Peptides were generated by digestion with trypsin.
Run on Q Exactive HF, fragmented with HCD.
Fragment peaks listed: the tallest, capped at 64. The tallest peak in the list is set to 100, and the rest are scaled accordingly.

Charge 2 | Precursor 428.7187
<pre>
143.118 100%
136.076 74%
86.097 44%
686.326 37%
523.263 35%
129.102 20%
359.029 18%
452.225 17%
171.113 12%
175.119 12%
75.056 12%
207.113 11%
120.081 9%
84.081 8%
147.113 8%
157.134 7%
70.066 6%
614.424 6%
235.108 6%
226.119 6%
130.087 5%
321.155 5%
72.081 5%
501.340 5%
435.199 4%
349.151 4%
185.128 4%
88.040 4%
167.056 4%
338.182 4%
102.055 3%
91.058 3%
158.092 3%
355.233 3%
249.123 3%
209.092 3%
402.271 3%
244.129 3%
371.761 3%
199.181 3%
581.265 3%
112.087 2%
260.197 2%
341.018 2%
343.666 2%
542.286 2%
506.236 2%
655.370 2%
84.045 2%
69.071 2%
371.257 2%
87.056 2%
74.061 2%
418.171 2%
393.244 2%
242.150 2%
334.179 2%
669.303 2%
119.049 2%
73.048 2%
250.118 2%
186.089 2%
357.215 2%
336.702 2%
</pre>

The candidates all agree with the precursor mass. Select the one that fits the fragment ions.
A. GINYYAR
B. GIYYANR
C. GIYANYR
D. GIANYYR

Candidate C.

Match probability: 99%
Fragment annotation:
86.10	imm. L/I
87.06	imm. N
112.09	imm. R-NH3
136.08	imm. Y
143.12	a2
158.09	y1-NH3
171.11	b2
175.12	y1
186.09	int AN
207.11	int YA-CO
235.11	int YA
321.16	y2-NH3
334.18	b3
338.18	y2
343.67	y5²⁺
349.15	int YAN
435.20	y3-NH3
452.23	y3
506.24	y4-NH3
523.26	y4
669.30	y5-NH3
686.33	y5
Another precursor seems to contribute: DKLVAAIK, charge 2, m/z 429.28; its peaks: y1 147.11, b2 244.13, y2 260.20, b3 357.22, y4 402.27, y5 501.34, y6 614.42